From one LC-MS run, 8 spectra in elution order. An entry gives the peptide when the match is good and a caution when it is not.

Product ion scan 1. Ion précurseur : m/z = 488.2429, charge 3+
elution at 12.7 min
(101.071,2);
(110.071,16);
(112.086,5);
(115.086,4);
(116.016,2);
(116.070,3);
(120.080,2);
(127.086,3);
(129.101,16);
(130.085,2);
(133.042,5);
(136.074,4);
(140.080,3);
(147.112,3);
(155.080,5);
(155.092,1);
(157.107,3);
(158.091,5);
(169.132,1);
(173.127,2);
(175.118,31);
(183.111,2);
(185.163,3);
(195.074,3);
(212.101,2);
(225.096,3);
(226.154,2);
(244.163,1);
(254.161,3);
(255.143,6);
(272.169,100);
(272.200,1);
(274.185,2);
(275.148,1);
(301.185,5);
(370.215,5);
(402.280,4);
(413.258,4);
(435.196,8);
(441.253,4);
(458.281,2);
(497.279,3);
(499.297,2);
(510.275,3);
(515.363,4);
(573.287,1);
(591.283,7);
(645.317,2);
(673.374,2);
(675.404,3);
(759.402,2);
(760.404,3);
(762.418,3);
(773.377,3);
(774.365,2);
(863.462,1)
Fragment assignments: no assignments
Candidates, best first: no reliable match
Measured neutral mass: 1461.707 Da

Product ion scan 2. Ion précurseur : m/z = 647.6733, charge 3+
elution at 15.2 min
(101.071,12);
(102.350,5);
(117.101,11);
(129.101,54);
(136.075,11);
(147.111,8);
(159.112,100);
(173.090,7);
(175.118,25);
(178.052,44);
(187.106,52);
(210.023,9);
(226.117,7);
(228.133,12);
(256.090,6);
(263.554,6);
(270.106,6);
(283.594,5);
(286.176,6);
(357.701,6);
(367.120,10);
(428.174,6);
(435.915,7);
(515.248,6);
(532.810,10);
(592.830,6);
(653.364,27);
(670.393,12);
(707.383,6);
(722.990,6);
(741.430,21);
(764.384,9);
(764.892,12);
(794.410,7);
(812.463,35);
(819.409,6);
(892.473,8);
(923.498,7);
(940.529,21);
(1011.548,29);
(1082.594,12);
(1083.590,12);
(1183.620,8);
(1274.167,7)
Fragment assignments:
147.111: y1+ +K
670.393: y7+
741.430: y8+ +A
812.463: y9+ +A
940.529: y10+ +Q
1011.548: y11+ +A
1082.594: y12+ +A
764.384: y17++
187.106: b2+ +SV
286.176: b3+ +V
129.101: y1-H2O+
653.364: y7-NH3+
923.498: y10-NH3+
819.409: y18-H2O++
159.112: a2+
173.090: int TA
228.133: int VQ
101.071: immonium Q
764.892: y17++ isotope
1083.590: y12+ isotope
Candidates, best first:
#1 SVVQN(deam)GTATAAQAAGRPAAAK (fairly confident)
Error: -4.9 ppm | From protein: Probable secreted penicillin-binding protein (SCO2897, Q9KZQ6) | Measured neutral mass: 1939.998 Da | Stretches of unproven order: S1-V2, N5-T9, G15-A20

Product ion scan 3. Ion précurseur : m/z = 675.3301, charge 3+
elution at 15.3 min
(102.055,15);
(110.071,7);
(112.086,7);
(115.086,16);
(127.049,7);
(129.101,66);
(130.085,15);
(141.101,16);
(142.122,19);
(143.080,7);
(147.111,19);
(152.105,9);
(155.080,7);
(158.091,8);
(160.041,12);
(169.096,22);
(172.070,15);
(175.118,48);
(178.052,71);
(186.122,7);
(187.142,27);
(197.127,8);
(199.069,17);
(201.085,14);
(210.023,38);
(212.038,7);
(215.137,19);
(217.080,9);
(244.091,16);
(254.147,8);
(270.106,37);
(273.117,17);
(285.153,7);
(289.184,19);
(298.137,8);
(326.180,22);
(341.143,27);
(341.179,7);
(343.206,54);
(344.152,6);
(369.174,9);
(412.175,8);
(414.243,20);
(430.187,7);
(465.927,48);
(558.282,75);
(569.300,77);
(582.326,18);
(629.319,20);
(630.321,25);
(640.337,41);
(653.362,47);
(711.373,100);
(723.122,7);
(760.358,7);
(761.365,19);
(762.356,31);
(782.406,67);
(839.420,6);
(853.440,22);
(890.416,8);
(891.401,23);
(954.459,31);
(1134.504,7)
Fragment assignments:
175.118: y1+ +R
569.300: y5+
285.153: y5++
640.337: y6+ +A
853.440: y9+ +AAA
343.206: b3+ +RVS
414.243: b4+ +A
582.326: b6+ +PA
711.373: b7+ +E
782.406: b8+ +A
954.459: b10+ +GD
158.091: y1-NH3+
326.180: b3-NH3+
244.091: int AGD
298.137: int PAE
369.174: int APAE
102.055: immonium E
112.086: immonium R-NH3
Candidates, best first:
#1 RVSAPAEAGDSEAAAAPEPAR as its M+1 isotope (confident)
From protein: Ribonuclease E (SCO2599, Q9L1H8) | Measured neutral mass: 2022.968 Da (M+1 peak) | Stretches of unproven order: R1-S3, P5-A6, G9-D10, S11-E12, P17-A20

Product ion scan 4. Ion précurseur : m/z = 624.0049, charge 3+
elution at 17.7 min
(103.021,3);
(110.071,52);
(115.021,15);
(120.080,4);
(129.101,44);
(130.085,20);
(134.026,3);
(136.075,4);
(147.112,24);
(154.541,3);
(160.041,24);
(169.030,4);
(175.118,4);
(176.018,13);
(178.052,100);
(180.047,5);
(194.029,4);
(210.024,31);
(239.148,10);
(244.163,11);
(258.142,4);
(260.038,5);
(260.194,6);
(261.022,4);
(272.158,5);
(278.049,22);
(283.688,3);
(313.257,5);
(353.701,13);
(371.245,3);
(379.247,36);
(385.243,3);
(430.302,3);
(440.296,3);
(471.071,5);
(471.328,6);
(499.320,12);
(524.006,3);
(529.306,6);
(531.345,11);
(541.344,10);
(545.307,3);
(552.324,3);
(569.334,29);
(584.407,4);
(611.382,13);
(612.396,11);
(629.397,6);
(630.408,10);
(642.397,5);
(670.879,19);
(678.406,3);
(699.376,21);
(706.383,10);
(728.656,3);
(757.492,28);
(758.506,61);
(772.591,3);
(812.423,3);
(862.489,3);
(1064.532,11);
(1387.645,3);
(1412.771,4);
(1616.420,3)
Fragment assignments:
147.112: y1+ +K
862.489: y7+
440.296: b4+
569.334: b5+ +E
706.383: b6+ +H
353.701: b6++
1064.532: b10+
812.423: b14++
129.101: y1-H2O+
130.085: y1-NH3+
239.148: b2-NH3+
120.080: b2-NH3++
552.324: b5-NH3+
541.344: a5+
110.071: immonium H
Candidates, best first:
#1 RVIAEHVDSGFRQQVK as its M+1 isotope (fairly confident)
From protein: Exopolysaccharide phosphotransferase SCO2594 (SCO2594, Q9L1I2) | Measured neutral mass: 1868.993 Da (M+1 peak) | Stretches of unproven order: R1-A4, V7-S9, F11-Q14

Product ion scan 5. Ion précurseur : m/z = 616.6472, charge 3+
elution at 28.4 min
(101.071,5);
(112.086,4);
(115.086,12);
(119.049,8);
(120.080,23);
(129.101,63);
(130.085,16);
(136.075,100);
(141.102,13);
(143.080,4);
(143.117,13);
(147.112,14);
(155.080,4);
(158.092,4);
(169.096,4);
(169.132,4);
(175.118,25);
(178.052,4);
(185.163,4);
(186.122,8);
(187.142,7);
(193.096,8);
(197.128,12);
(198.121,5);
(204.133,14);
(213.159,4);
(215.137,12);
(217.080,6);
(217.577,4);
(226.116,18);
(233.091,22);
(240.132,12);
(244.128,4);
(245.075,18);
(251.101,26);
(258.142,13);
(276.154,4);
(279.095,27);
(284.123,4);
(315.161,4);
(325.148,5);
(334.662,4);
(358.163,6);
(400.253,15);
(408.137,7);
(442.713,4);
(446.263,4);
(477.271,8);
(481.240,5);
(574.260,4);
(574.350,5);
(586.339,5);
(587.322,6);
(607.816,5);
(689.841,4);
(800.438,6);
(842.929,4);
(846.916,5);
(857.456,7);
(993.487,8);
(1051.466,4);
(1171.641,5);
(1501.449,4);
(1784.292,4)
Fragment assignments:
147.112: y1+ +K
276.154: y2+ +E
446.263: y4+ +AV
574.350: y5+ +K
800.438: y7+ +PE
607.816: y10++ +DK(cam)N
842.929: y14++
279.095: b2+ +YD
408.137: b3+ +E
129.101: y1-H2O+
130.085: y1-NH3+
258.142: y2-H2O+
251.101: a2+
136.075: immonium Y
Candidates, best first:
#1 YDELLDK(cam)NPEKAVEK (tentative)
#2 YDELLDKNPE(cam)KAVEK (doubtful)
#3 YDELLD(cam)KNPEKAVEK (doubtful)
Measured neutral mass: 1846.920 Da

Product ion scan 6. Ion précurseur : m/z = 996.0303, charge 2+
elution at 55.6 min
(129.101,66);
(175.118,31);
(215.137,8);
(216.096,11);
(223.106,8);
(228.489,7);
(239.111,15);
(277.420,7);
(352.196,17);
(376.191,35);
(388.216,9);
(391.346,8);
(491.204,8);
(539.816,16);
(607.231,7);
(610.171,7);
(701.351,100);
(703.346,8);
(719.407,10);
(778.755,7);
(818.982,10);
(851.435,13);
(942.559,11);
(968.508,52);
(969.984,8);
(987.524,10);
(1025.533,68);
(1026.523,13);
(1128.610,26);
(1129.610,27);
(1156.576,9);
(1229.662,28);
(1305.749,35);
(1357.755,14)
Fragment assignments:
175.118: y1+ +R
942.559: y8+
1128.610: y10+ +GE
1229.662: y11+ +T
1357.755: y12+ +K
388.216: b4+
1129.610: y10+ isotope
Candidates, best first:
#1 ASKTNMKTGEALVIELER as its M+1 isotope (fairly confident)
From protein: Small ribosomal subunit protein uS4 (rpsD, Q9KXP5) | Measured neutral mass: 1990.046 Da (M+1 peak) | Stretches of unproven order: A1-T4, N5-M6, G9-E10, A11-E17

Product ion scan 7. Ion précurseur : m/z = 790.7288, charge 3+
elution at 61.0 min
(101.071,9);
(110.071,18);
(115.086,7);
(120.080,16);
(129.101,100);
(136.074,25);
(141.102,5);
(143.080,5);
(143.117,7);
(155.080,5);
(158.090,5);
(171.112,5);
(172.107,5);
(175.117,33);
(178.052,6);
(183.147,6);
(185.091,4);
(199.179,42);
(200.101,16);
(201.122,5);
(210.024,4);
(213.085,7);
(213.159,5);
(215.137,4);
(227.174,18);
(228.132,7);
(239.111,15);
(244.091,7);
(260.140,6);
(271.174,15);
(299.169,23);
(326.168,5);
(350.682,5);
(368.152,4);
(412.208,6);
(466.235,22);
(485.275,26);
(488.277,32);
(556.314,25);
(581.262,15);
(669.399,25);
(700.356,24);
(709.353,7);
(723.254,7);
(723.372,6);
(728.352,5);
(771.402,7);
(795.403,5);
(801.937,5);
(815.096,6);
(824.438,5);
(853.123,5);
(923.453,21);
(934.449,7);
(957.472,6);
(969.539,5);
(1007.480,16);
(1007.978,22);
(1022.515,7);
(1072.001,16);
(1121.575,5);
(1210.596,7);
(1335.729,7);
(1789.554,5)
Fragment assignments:
175.117: y1+ +R
488.277: y4+ +LAE
700.356: y6+ +PD
350.682: y6++
771.402: y7+ +A
934.449: y8+ +Y
1210.596: y10+ +YL
1007.480: y17++
1072.001: y18++ +E
227.174: b2+ +II
158.090: y1-NH3+
709.353: b12-H2O++
199.179: a2+
326.168: int PDL
136.074: immonium Y
1007.978: y17++ isotope
Candidates, best first:
#1 IIETGYPRNDYLYAPDLAER as its M+1 isotope (fairly confident)
From protein: Glycosyltransferase (SCO2590, Q8CJZ1) | Measured neutral mass: 2369.165 Da (M+1 peak) | Stretches of unproven order: T4-D10, Y11-L12, P15-D16, L17-E19

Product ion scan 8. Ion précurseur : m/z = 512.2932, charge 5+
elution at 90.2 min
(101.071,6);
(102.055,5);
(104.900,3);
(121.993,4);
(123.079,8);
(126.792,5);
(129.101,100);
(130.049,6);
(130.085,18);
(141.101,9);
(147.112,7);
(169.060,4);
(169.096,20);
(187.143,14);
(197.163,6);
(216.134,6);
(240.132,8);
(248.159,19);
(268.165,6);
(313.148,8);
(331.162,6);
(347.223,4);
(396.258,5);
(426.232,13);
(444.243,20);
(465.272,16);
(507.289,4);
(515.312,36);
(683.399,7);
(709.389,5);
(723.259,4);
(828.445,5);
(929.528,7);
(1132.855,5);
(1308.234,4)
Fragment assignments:
147.112: y1+ +K
248.159: y2+ +T
347.223: y3+ +V
515.312: y5+ +PA
929.528: y9+
465.272: y9++
331.162: b3+ +DSK
444.243: b4+ +L
129.101: y1-H2O+
130.085: y1-NH3+
313.148: b3-H2O+
426.232: b4-H2O+
268.165: int PAV
396.258: int KPAV
101.071: immonium Q
102.055: immonium E
Candidates, best first:
#1 DSKLIEGAIRDLTTITGQKPAVTK as its M+2 isotope (fairly confident)
From protein: Large ribosomal subunit protein uL5 (rplE, Q9L0C8) | Measured neutral mass: 2556.430 Da (M+2 peak) | Stretches of unproven order: D1-K3, I5-I15, T16-K19, P20-A21

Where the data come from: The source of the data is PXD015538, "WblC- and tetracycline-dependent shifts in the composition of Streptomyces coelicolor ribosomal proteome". organism=Streptomyces coelicolor A3(2). Digested with trypsin. Instrument: Q Exactive, HCD.